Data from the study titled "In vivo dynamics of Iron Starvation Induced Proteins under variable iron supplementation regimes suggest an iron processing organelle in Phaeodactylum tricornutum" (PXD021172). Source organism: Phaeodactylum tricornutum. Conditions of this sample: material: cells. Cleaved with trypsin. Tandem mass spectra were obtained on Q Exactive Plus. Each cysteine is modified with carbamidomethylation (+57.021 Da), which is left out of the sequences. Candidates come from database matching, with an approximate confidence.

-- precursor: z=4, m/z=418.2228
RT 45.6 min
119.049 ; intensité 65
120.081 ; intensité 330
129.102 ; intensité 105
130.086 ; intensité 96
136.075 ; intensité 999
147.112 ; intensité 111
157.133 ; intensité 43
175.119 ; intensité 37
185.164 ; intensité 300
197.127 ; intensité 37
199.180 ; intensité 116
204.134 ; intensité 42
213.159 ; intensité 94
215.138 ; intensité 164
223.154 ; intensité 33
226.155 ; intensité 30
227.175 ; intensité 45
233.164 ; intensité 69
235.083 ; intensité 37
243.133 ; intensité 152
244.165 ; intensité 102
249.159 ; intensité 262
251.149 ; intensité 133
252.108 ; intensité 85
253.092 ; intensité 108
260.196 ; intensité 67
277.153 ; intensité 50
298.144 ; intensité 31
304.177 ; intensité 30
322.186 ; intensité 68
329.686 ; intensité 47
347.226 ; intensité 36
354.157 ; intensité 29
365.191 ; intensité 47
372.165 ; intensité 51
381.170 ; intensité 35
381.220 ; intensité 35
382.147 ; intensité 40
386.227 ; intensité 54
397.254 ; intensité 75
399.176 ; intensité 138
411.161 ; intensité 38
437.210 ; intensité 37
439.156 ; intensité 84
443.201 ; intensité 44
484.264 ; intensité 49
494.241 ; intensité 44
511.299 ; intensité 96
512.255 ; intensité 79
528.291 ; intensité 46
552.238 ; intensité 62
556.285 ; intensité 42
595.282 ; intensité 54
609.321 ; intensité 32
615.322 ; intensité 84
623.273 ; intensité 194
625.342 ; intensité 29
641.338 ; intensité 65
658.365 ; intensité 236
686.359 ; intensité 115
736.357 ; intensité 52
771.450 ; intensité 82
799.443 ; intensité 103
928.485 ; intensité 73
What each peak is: 147.112: y1 +K, 260.196: y2 +L, 397.254: y3 +H, 511.299: y4 +N, 658.365: y5 +F, 329.686: y5++, 771.450: y6 +L, 386.227: y6++, 322.186: b3 +ALH, 437.210: b4 +D, 494.241: b5 +G, 623.273: b6 +E, 736.357: b7 +L, 129.102: y1-H2O, 130.086: y1-NH3, 641.338: y5-NH3, 304.177: b3-H2O, 157.133: a2, 595.282: a6, 215.138: int. EL-CO, 223.154: int. LH-CO, 243.133: int. EL, 249.159: int. LY-CO, 251.149: int. LH, 252.108: int. NH, 253.092: int. HD, 277.153: int. LY, 365.191: int. NHL, 399.176: int. FNH, 439.156: int. HDGE, 120.081: imm F, 136.075: imm Y
Proposed sequence: ALHDGELYLFNHLK [99%]
Modified residues: none | Precursor mass error: -0.2 ppm | Share of listed intensity explained: 67% | Protein: Transmembrane 9 superfamily member (RabX1, B7G0A0) | Neutral mass: 1668.862 Da
Likely also present: VIIELASFHPK/3 at m/z 418.58, with 213.159: b2, 244.165: y2, 381.220: y3, 528.291: y4, 615.322: y5, 686.359: y6, 799.443: y7, 928.485: y8